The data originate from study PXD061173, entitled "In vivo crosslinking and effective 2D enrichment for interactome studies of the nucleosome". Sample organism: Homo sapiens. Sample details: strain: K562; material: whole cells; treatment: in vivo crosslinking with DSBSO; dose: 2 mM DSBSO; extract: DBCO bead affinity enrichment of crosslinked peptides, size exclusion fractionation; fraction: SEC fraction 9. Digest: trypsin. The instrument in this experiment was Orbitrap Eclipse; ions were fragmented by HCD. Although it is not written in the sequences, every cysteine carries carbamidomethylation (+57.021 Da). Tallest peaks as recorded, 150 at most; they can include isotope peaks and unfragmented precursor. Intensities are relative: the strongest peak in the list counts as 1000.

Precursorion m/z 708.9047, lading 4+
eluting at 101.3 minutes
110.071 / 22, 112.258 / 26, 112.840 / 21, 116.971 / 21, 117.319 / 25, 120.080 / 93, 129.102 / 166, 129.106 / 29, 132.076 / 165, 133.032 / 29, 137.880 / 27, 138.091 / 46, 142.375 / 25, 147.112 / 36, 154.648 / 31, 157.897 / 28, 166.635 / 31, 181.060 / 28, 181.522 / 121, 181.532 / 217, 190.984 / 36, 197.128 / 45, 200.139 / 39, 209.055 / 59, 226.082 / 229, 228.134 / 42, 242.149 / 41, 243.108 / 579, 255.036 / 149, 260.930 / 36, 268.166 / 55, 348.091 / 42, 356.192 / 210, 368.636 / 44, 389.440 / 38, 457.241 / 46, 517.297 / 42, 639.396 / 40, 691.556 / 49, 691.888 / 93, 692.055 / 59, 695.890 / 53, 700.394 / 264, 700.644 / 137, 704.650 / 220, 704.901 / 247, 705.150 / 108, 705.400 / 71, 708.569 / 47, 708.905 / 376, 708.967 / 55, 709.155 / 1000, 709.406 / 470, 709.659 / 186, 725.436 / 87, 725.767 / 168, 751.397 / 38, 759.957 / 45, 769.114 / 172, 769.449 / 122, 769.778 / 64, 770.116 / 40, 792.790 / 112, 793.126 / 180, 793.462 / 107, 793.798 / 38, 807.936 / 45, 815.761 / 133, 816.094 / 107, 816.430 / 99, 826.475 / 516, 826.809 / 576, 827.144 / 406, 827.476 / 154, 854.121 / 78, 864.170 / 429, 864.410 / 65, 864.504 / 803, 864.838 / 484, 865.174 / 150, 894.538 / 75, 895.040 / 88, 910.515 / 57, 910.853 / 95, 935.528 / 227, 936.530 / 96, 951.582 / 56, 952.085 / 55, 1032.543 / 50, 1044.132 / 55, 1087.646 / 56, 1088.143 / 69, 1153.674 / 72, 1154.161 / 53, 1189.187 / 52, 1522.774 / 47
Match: NQLTAMSSVLAKALEVIKPAHILQEK (good)
Mods: none
Theoretical neutral mass: 2831.5943 Da
Precursor error: -1.6 ppm
Cleavages seen: 10 of 25
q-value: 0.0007
Protein match: Eukaryotic translation initiation factor 3 subunit A (EIF3A, Q14152)
Protein positions: 521-546
Protein's organism: Homo sapiens
Neutral mass: 2831.590 Da
Order not shown by the fragments: N1-Q2, S8-L10, A11-K18, P19-I22, L23-E25
Peak identities: H immonium at 110.071, y(1)-H2O+ at 129.102, y(1)+ at 147.112, int AK at 200.139, b(2)-NH3+ at 226.082, int QL at 242.149, b(2)+ at 243.108, b(3)+ at 356.192, b(4)+ at 457.241, y(4)+ at 517.297, precursor-NH3++++ at 704.650, precursor-NH3++++ M+1 at 704.901, precursor-NH3++++ M+2 at 705.150, precursor-NH3++++ M+3 at 705.400, precursor++++ at 708.905, precursor++++ M+1 at 709.155, precursor++++ M+2 at 709.406, precursor++++ M+3 at 709.659, y(20)+++ at 725.436, y(20)+++ M+1 at 725.767, y(21)+++ at 769.114, y(21)+++ M+1 at 769.449, y(21)+++ M+2 at 769.778, y(21)+++ M+3 at 770.116, y(22)+++ at 792.790, y(22)+++ M+1 at 793.126, y(22)+++ M+2 at 793.462, y(22)+++ M+3 at 793.798, y(23)+++ at 826.475, y(23)+++ M+1 at 826.809, y(23)+++ M+2 at 827.144, y(23)+++ M+3 at 827.476, y(24)+++ at 864.170, y(24)+++ M+1 at 864.504, y(24)+++ M+2 at 864.838, y(24)+++ M+3 at 865.174, y(16)++ at 894.538, y(16)++ M+1 at 895.040, y(8)+ at 935.528, y(8)+ M+1 at 936.530, y(19)++ at 1044.132, y(20)++ at 1087.646, y(20)++ M+1 at 1088.143